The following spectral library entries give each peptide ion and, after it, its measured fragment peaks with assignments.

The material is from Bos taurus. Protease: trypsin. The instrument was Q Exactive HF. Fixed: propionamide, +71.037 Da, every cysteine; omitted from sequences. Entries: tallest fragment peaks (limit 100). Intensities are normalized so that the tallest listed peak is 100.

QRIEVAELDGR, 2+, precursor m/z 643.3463
1. 101.071; 12 = a1
2. 102.055; 5 = immonium E
3. 110.071; 12
4. 112.087; 6 = immonium R-NH3
5. 120.081; 11
6. 121.006; 5
7. 127.085; 5
8. 129.102; 18
9. 136.075; 27
10. 147.112; 11
11. 152.070; 6
12. 169.097; 5
13. 171.112; 6 = int VA
14. 175.118; 20 = y1
15. 183.150; 6
16. 185.056; 6
17. 201.123; 7
18. 212.978; 8
19. 228.133; 11
20. 232.140; 100 = y2
21. 240.097; 6
22. 244.165; 9
23. 268.139; 9 = b2-NH3
24. 303.573; 7
25. 460.251; 9 = y4
26. 527.294; 6 = b4
27. 625.832; 10
28. 634.340; 52 = prec-H2O²⁺
29. 634.835; 54 = prec-NH3²⁺
30. 660.332; 9 = y6
31. 664.302; 6
32. 759.397; 11 = y7
33. 826.442; 11 = b7
34. 831.371; 11
35. 871.451; 6
36. 883.413; 6
37. 1001.526; 8 = y9
38. 1054.552; 47 = b9
Posterior probability: 0.99

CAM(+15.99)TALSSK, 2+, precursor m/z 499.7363
1. 70.066; 35
2. 84.081; 27 = immonium K-NH3
3. 86.096; 31 = immonium L/I
4. 104.017; 100
5. 126.134; 12
6. 129.102; 70 = y1-H2O
7. 130.032; 14
8. 130.086; 25 = y1-NH3
9. 130.693; 14
10. 147.058; 53 = a1
11. 147.113; 88 = y1
12. 152.149; 12
13. 175.118; 26
14. 212.957; 28
15. 212.978; 20
16. 218.096; 63 = a2
17. 218.115; 12
18. 234.145; 21 = y2
19. 240.097; 17
20. 240.134; 15
21. 246.090; 24 = b2
22. 255.145; 21
23. 258.143; 24
24. 260.196; 29
25. 272.160; 61 = int ALS
26. 320.133; 12
27. 321.175; 25 = y3
28. 326.209; 22
29. 385.255; 56
30. 392.695; 18
31. 482.264; 23
32. 753.380; 15 = y7
33. 878.432; 23
Posterior probability: 0.98

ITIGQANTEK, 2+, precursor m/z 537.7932
1. 84.045; 13 = immonium E-H2O
2. 84.081; 7 = immonium K-NH3
3. 86.091; 3
4. 86.097; 100 = immonium L/I
5. 86.103; 3
6. 87.056; 4 = immonium N
7. 88.040; 3
8. 101.071; 5 = immonium Q
9. 102.055; 24 = immonium E
10. 110.072; 3
11. 129.102; 11 = y1-H2O
12. 130.050; 5
13. 130.086; 6 = y1-NH3
14. 131.081; 6
15. 131.118; 7
16. 136.076; 14
17. 141.066; 2
18. 142.123; 8
19. 143.118; 2
20. 147.076; 3
21. 147.113; 17 = y1
22. 159.077; 12
23. 169.133; 2
24. 171.113; 3
25. 173.128; 13
26. 175.071; 2
27. 175.119; 5
28. 181.097; 2
29. 185.055; 2
30. 185.091; 3
31. 187.072; 7
32. 187.107; 5
33. 187.144; 30 = a2
34. 197.128; 9 = b2-H2O
35. 201.123; 5
36. 202.081; 4
37. 203.103; 3
38. 212.066; 2
39. 213.051; 3
40. 213.087; 5
41. 215.139; 23 = b2
42. 225.123; 5
43. 226.120; 3
44. 228.135; 2
45. 230.077; 20
46. 231.097; 6
47. 240.134; 2
48. 241.081; 4
49. 242.150; 9
50. 246.180; 5
51. 258.145; 3 = y2-H2O
52. 259.092; 4
53. 272.171; 4
54. 276.153; 3 = y2
55. 288.119; 6
56. 289.115; 3
57. 292.129; 3
58. 295.103; 2
59. 299.062; 5
60. 310.212; 4 = b3-H2O
61. 313.185; 3
62. 315.166; 2
63. 324.119; 4
64. 342.131; 3
65. 342.195; 12
66. 348.115; 2
67. 359.204; 3
68. 399.152; 3
69. 402.196; 3
70. 417.160; 4
71. 430.729; 3 = y8²⁺
72. 437.752; 2
73. 458.269; 3
74. 471.745; 2
75. 473.308; 2
76. 491.247; 3 = y4
77. 500.200; 3
78. 560.337; 5
79. 562.282; 6 = y5
80. 576.263; 2
81. 577.258; 3
82. 586.329; 5
83. 629.233; 2
84. 647.371; 9
85. 674.342; 2
86. 683.382; 22
87. 690.344; 6 = y6
88. 734.400; 11
89. 747.213; 2
90. 747.362; 30 = y7
91. 761.385; 2
92. 783.344; 3
93. 831.410; 3
94. 832.419; 6
95. 835.452; 4
96. 846.445; 3
97. 860.448; 16 = y8
98. 874.497; 6
99. 961.483; 7 = y9
100. 971.479; 2
Posterior probability: 0.99